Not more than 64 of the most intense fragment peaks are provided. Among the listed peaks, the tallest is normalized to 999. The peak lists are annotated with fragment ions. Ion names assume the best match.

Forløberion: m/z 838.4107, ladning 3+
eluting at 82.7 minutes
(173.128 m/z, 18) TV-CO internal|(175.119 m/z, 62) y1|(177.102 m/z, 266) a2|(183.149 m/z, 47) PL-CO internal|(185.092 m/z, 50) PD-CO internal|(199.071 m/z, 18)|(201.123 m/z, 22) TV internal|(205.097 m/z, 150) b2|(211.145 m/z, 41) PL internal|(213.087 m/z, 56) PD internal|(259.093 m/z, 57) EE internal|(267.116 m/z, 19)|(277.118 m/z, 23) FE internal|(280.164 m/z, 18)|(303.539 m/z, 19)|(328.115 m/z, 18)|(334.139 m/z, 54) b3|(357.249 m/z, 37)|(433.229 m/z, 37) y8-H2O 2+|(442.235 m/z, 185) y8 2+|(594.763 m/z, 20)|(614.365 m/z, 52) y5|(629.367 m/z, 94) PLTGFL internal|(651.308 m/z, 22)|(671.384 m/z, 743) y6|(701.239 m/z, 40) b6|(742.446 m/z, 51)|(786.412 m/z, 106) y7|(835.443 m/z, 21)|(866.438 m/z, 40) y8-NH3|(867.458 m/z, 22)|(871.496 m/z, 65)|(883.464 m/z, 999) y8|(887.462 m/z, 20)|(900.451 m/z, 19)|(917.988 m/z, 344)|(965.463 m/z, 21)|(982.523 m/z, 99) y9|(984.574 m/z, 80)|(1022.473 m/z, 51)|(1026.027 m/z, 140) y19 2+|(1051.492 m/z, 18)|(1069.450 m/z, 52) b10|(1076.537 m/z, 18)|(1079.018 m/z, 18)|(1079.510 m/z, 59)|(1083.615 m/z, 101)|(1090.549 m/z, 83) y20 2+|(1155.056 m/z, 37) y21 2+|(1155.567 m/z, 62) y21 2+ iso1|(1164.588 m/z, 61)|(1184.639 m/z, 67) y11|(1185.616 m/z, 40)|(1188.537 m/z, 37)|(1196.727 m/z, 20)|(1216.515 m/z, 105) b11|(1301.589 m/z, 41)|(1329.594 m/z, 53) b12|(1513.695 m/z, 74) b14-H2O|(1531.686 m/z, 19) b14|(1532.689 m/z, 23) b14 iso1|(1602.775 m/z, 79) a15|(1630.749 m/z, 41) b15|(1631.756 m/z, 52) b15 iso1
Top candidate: GFEESEPLTGFLTTVPDGPTQLR, carrying a sodium ion in place of a proton (+21.982 Da) at an undetermined site [90%]
Taxon: Homo sapiens | Observed mass: 2512.210 Da

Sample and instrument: The specimen is from Homo sapiens. Experimental condition: material: aortic valve leaflet; extract: 4 M guanidine hydrochloride extract (core matrisome), deglycosylated. Proteins were subjected to digestion with trypsin. The instrument was Q Exactive HF, and the fragmentation method was HCD.